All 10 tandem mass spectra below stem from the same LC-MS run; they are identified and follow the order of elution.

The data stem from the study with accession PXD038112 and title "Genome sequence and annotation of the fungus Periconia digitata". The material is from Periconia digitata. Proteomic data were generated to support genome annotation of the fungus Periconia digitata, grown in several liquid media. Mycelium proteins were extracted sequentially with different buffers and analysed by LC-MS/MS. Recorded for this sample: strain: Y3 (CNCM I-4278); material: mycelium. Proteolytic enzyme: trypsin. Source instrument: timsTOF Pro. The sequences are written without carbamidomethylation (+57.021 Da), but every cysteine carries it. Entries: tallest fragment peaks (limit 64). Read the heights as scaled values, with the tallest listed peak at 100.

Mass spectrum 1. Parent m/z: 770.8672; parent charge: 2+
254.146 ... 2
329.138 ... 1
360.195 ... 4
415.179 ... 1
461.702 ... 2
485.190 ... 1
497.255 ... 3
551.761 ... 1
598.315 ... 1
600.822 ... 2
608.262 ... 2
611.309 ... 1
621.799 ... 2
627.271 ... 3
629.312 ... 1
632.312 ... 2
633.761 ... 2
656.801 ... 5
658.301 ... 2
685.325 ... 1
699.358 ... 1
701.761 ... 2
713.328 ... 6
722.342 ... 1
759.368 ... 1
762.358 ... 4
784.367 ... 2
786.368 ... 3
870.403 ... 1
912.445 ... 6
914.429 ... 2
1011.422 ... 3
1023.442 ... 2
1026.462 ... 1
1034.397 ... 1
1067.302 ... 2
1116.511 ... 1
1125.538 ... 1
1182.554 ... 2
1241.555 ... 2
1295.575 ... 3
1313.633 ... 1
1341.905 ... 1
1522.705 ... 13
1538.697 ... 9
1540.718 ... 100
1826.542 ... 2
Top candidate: EVADTLQASEHNAR
Confidence: very high, 99%
Competing matches: none
Intensity explained: 62%
Bond coverage: 8 of 13
Residues the ladder does not order: E1-V2, A3-D4, T5-L6, S9-E10, A13-R14
Fragment assignments:
y3	360.195
b4	415.179
y4	497.255
b6-H2O	611.309
b6	629.312
y12^2	656.801
y6	713.328
precursor-NH3^2	762.358
y7	784.367
b10-H2O	1026.462
b12	1295.575
precursor	1540.718

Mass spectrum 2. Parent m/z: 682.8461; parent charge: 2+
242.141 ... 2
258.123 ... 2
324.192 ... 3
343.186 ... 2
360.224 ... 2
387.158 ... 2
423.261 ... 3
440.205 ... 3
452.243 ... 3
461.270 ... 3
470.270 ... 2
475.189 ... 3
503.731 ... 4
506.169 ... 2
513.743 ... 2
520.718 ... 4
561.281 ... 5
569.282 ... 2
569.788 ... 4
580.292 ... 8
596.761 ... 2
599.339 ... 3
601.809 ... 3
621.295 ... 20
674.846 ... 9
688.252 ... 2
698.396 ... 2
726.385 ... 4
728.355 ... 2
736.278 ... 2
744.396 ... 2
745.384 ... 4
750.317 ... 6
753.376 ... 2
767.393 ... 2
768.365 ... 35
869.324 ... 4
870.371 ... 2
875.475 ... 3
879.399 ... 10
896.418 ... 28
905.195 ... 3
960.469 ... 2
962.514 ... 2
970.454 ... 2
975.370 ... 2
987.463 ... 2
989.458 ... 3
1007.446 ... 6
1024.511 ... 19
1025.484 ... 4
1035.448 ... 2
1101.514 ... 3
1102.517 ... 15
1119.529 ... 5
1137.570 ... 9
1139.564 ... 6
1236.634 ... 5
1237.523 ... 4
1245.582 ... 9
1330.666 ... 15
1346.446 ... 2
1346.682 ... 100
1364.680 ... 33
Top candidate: QVLQQFCTNVK
Confidence: very high, 99%
Competing matches: none
Intensity explained: 35%
Bond coverage: 8 of 10
Residues the ladder does not order: L3-Q4, V10-K11
Fragment assignments:
b3-NH3	324.192
y3	360.224
y7-NH3^2	440.205
b4-NH3	452.243
y4	461.270
y8-H2O^2	503.731
y9^2	569.282
y5	621.295
b6-H2O	726.385
b6	744.396
y6	768.365
y7-NH3	879.399
y7	896.418
b8-H2O	987.463
y8-NH3	1007.446
b9-H2O	1101.514
b9-NH3	1102.517
b9	1119.529
y9	1137.570
y10	1236.634

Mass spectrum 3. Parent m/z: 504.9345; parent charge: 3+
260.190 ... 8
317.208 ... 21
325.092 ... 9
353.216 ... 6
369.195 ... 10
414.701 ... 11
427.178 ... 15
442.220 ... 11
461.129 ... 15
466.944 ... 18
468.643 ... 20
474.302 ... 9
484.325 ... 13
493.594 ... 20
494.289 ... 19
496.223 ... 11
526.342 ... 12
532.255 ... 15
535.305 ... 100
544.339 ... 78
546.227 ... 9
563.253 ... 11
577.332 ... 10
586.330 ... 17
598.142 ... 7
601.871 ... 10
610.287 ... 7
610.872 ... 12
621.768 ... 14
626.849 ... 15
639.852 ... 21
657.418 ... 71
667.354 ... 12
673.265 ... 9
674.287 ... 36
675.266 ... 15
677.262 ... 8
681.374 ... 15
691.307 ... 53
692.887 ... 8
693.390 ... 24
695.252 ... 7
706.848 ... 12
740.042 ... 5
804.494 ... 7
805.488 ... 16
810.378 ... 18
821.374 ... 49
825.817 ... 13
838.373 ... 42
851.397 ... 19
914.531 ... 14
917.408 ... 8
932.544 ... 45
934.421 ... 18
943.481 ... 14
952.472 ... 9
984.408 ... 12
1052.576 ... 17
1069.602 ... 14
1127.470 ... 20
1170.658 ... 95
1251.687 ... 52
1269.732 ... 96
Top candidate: ENVTHQFILNGLK
Confidence: very high, 99%
Competing matches: none
Intensity explained: 51%
Bond coverage: 8 of 12
Residues the ladder does not order: E1-N2, L9-G11, L12-K13
Fragment assignments:
y2	260.190
b4-NH3	427.178
y9^2	535.305
y5	544.339
b5-H2O	563.253
y11-NH3^2	626.849
y6	657.418
b6-H2O	691.307
y7	804.494
b7-H2O	838.373
y8	932.544
y9-NH3	1052.576
y9	1069.602
y10	1170.658
y11-H2O	1251.687
y11	1269.732

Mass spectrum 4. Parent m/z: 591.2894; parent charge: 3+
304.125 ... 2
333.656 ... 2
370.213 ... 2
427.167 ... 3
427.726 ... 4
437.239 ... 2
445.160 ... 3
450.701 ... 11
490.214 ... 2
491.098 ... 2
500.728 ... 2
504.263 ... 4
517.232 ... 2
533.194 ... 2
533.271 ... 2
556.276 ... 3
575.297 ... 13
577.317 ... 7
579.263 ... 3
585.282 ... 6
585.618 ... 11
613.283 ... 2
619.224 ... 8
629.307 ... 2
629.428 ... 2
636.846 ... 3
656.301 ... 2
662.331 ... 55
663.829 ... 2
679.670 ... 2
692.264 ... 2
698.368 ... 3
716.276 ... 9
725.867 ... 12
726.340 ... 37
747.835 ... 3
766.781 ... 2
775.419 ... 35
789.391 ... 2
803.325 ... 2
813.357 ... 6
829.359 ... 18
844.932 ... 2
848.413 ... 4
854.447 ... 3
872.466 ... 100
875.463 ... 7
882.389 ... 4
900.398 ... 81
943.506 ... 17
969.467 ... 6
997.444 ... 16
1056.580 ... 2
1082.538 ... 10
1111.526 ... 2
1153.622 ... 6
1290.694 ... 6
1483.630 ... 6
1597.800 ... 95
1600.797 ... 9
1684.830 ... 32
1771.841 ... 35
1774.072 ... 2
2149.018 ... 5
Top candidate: SSFCHPLAPLSADEIK
Confidence: very high, 99%
Competing matches: none
Intensity explained: 75%
Bond coverage: 12 of 15
Residues the ladder does not order: D13-K16
Fragment assignments:
b3-H2O	304.125
y8-H2O^2	427.726
internal FCH	445.160
b8^2	450.701
y4	504.263
y14^3	533.271
y5	575.297
y11^2	577.317
precursor-H2O^3	585.282
precursor-NH3^3	585.618
b5	619.224
y12-H2O^2	636.846
y6	662.331
b6	716.276
y13^2	725.867
b14-H2O^2	747.835
y7	775.419
b7	829.359
y8-H2O	854.447
y8	872.466
b8-H2O	882.389
b8	900.398
y9	943.506
b9	997.444
y10	1056.580
y12	1290.694
y14	1597.800
y15	1684.830

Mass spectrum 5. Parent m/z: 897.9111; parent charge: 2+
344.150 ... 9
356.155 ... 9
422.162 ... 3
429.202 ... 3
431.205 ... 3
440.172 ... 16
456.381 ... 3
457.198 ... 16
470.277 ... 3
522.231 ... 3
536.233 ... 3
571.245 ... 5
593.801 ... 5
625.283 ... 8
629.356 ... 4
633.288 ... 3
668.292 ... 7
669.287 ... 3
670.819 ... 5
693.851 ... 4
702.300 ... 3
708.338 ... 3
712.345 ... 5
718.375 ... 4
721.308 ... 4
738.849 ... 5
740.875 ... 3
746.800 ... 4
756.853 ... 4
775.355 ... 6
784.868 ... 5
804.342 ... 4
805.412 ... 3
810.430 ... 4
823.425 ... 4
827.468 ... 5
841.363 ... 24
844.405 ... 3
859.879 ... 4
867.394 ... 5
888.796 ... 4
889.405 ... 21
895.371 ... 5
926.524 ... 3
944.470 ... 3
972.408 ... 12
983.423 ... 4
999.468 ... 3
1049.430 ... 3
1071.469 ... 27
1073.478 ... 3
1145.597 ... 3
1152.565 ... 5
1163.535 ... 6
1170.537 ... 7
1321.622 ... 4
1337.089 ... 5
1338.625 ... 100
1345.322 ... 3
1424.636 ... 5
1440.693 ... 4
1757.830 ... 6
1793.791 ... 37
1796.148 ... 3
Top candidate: [+42.0106]-ANQTPAVVMDNGTGYSK
Confidence: high, 90%
Competing matches: none
Intensity explained: 52%
Bond coverage: 6 of 16
Residues the ladder does not order: A1-Q3, P5-A6, D10-K17
Fragment assignments:
b3	356.155
b4-NH3	440.172
b4	457.198
y10^2	536.233
b6	625.283
y15-H2O^2	775.355
b8-H2O	805.412
b8	823.425
y8	841.363
precursor-NH3^2	889.405
y9	972.408
y10	1071.469
y11	1170.537
y13	1338.625

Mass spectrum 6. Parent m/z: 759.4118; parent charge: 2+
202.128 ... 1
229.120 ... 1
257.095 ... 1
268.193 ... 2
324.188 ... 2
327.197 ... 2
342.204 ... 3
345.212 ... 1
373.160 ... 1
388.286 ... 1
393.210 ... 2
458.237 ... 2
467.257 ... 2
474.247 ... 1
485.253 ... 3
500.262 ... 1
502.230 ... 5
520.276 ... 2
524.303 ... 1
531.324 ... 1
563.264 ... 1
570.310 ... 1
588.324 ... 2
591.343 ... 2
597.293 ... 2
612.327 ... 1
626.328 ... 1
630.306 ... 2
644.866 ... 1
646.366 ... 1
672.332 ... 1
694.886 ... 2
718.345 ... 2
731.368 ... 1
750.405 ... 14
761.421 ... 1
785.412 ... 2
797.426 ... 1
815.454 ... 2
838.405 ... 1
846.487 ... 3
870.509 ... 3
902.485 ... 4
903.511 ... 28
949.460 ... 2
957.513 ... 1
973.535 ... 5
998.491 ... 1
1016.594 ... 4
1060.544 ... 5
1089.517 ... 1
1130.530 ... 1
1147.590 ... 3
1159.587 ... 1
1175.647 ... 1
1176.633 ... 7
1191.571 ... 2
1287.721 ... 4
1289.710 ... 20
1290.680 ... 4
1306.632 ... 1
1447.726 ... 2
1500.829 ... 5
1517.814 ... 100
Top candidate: EVICIGSIEELKK
Confidence: very high, 99%
Competing matches: none
Intensity explained: 69%
Bond coverage: 8 of 12
Residues the ladder does not order: S7-I8, L11-K13
Fragment assignments:
b2	229.120
b3-H2O	324.188
b3	342.204
y3	388.286
b4	502.230
b5-H2O	597.293
y5	646.366
b6	672.332
y12^2	694.886
precursor-H2O^2	750.405
y7	846.487
y8	903.511
y9	1016.594
b10	1130.530
y10-NH3	1159.587
y10	1176.633
y11	1289.710
precursor	1517.814

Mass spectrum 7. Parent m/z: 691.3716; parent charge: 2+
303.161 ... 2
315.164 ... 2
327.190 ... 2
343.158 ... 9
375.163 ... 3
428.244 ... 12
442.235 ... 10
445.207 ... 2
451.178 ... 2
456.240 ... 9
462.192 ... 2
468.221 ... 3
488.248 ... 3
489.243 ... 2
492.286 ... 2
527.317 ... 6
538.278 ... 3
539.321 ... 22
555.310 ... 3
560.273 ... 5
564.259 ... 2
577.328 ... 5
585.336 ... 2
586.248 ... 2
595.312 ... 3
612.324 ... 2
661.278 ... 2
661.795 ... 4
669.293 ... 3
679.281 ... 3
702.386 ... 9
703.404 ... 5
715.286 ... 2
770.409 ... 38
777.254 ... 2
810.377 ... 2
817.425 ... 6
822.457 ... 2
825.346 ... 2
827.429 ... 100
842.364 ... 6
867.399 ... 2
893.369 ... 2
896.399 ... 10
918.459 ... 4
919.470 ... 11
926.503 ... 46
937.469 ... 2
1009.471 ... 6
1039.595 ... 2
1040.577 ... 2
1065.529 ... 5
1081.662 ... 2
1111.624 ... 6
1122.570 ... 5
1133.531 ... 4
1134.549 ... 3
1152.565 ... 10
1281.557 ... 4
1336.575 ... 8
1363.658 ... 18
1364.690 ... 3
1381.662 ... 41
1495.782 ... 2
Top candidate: LDNLVGPLAEANR
Confidence: very high, 99%
Competing matches: none
Intensity explained: 49%
Bond coverage: 7 of 12
Residues the ladder does not order: L1-D2, P7-L8, E10-R13
Fragment assignments:
a3	315.164
b3	343.158
a4	428.244
b4	456.240
y4	489.243
a5	527.317
b5-NH3	538.278
b5	555.310
y5	560.273
y11^2	577.328
b6-NH3	595.312
b6	612.324
y7	770.409
b8	822.457
y8	827.429
y9	926.503
y10	1039.595

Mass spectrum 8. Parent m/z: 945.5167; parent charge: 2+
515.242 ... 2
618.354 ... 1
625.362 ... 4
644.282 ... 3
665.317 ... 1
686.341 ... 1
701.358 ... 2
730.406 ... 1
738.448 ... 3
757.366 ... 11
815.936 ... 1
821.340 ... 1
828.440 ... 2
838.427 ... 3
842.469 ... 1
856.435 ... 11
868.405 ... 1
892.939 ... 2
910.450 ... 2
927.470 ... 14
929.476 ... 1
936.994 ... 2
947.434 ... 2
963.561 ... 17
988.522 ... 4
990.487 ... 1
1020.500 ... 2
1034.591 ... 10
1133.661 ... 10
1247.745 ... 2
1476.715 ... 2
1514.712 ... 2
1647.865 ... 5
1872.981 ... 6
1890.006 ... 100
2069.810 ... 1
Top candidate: IEASGGEIVAPQLPIGNPK
Confidence: high, 90%
Competing matches: none
Intensity explained: 39%
Bond coverage: 7 of 18
Residues the ladder does not order: I1-G6, P11-Q12, P14-K19
Fragment assignments:
b6	515.242
y6	625.362
b7	644.282
y7	738.448
b8	757.366
y17-NH3^2	815.936
a9	828.440
b9-H2O	838.427
b9	856.435
b10	927.470
precursor-NH3^2	936.994
y9	963.561
y10	1034.591
y11	1133.661

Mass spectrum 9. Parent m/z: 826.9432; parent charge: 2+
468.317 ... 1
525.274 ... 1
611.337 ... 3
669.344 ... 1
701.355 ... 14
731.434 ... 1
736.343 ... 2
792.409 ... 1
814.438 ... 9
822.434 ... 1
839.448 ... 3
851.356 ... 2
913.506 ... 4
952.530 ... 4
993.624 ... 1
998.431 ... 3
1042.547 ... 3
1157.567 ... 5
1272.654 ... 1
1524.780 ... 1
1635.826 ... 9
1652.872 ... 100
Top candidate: APLTIDEVIPNDSLR
Confidence: high, 90%
Competing matches: none
Intensity explained: 85%
Bond coverage: 5 of 14
Residues the ladder does not order: A1-I5, P10-R15
Fragment assignments:
b6	611.337
internal PLTIDE	669.344
y6	701.355
y7	814.438
b8	839.448
y8	913.506
b9	952.530
y9	1042.547
y10	1157.567
precursor	1652.872

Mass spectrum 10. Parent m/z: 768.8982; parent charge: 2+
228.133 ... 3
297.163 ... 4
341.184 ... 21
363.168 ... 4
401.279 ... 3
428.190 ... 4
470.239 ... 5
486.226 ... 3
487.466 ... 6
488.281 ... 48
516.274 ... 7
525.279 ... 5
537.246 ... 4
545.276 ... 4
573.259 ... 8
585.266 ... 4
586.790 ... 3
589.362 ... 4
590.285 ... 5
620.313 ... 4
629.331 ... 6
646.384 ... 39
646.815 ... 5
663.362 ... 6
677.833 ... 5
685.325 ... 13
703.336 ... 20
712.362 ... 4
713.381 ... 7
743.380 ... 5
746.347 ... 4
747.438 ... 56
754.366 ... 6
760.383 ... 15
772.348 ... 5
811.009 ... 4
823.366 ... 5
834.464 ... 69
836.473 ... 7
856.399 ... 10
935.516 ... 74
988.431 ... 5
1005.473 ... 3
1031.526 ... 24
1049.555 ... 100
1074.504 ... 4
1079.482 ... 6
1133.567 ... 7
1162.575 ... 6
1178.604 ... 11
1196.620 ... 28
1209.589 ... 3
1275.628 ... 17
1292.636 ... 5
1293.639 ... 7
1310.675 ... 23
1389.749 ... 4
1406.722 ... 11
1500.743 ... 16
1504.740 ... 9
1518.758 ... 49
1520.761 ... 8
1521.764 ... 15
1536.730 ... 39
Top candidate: [+42.0106]-ALNFNTSTGTSLIR
Confidence: very high, 99%
Competing matches: none
Intensity explained: 57%
Bond coverage: 8 of 13
Residues the ladder does not order: A1-L2, T10-R14
Fragment assignments:
internal LN	228.133
b3	341.184
b4-H2O	470.239
y10-H2O^2	516.274
y10^2	525.279
b5-NH3	585.266
y5	589.362
y6	646.384
b6-H2O	685.325
b6	703.336
y7	747.438
precursor-NH3^2	760.383
b7-H2O	772.348
y8	834.464
y9	935.516
y10	1049.555
y11-H2O	1178.604
y11	1196.620
y12-H2O	1292.636
y12-NH3	1293.639
y12	1310.675
y13-NH3	1406.722